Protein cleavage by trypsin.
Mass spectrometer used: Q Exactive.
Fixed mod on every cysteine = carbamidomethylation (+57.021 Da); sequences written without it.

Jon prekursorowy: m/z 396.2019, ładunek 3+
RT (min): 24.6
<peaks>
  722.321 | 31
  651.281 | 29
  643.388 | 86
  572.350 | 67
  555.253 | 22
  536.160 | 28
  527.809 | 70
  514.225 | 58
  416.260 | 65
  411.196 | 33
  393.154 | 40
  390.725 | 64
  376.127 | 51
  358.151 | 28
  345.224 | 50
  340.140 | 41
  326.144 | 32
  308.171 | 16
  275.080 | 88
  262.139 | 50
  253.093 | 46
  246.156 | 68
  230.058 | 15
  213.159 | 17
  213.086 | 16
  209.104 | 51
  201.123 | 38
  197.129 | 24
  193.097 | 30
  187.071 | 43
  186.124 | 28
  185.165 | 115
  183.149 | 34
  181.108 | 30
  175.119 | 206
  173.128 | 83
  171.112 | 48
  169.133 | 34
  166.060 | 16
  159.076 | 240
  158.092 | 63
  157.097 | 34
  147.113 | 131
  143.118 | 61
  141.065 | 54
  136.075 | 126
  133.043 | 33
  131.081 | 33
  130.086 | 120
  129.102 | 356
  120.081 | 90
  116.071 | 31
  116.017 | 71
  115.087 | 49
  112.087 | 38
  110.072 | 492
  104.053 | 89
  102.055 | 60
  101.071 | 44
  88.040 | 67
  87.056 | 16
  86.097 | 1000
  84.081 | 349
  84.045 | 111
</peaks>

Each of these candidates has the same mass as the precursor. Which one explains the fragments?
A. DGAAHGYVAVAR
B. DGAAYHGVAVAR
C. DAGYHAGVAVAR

The answer is C. b and y ions that find a matching peak: 4 for A, 5 for B and 8 for C.

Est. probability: 90%
Matched peaks:
175.119 y1
246.156 y2
345.224 y3
416.260 y4
572.350 y6
643.388 y7
390.725 y8 2+
187.071 b2
158.092 y1-NH3
88.040 a1
159.076 a2
358.151 int. GYH
110.072 H immonium
112.087 R-NH3 immonium
136.075 Y immonium